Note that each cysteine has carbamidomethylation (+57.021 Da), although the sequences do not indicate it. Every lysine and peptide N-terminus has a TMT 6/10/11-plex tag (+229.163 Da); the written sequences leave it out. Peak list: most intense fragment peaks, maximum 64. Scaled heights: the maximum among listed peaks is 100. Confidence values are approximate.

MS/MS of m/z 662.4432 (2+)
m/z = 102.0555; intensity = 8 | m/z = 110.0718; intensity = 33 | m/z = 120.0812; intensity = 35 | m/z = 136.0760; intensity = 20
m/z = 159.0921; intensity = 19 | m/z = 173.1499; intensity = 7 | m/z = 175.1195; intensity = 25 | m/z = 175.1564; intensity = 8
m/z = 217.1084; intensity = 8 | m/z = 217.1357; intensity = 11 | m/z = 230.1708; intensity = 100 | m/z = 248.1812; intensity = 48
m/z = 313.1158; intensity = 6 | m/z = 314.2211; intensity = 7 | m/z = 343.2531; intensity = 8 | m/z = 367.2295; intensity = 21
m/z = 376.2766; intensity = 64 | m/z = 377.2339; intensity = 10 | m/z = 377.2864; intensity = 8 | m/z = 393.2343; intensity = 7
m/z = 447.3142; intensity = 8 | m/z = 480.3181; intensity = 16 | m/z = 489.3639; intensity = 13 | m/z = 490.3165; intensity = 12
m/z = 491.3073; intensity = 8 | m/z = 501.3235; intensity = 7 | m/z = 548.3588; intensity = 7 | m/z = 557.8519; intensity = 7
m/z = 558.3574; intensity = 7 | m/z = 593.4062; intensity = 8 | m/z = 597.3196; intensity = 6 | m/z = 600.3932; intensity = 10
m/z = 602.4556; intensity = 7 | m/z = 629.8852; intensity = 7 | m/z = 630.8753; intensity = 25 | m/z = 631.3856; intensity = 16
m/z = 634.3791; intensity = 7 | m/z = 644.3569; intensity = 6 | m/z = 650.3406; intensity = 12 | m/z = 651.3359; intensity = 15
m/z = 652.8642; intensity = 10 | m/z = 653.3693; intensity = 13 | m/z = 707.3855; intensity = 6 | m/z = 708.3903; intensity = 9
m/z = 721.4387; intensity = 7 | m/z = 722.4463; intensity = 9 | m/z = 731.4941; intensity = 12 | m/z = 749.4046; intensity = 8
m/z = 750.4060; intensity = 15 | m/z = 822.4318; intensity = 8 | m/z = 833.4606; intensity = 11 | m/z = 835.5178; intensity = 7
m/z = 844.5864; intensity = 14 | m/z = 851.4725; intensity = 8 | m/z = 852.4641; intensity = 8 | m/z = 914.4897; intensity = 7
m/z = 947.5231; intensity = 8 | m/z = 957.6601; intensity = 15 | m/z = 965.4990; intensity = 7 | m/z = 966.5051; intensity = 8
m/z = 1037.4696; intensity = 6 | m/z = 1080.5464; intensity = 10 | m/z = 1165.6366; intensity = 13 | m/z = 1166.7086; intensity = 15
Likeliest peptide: HLIELLK
Probability: 0.99
Mods: only the fixed ones
Molecular formula: C57[13C]8H112N12[15N]2O14
Calculated mass: 1322.8692 Da
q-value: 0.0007
Order taken from the database: none
Annotation: 102.0555 -> Imm-E | 110.0718 -> Imm-H | 230.1708 -> whole tag | 367.2295 -> b1 | 376.2766 -> y1 | 480.3181 -> b2 | 489.3639 -> y2 | 593.4062 -> b3 | 602.4556 -> y3 | 722.4463 -> b4 | 731.4941 -> y4 | 835.5178 -> b5 | 844.5864 -> y5 | 957.6601 -> y6

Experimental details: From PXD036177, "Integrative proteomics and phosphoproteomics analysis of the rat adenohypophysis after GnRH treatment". Sample source (organism): Rattus norvegicus. Conditions of this sample: material: adenohypophysis; multiplexed conditions: negative control and GnRH (gonadorelin) treated. Enzyme used for proteolysis: trypsin. MS instrument: Q Exactive HF | fragmentation: HCD.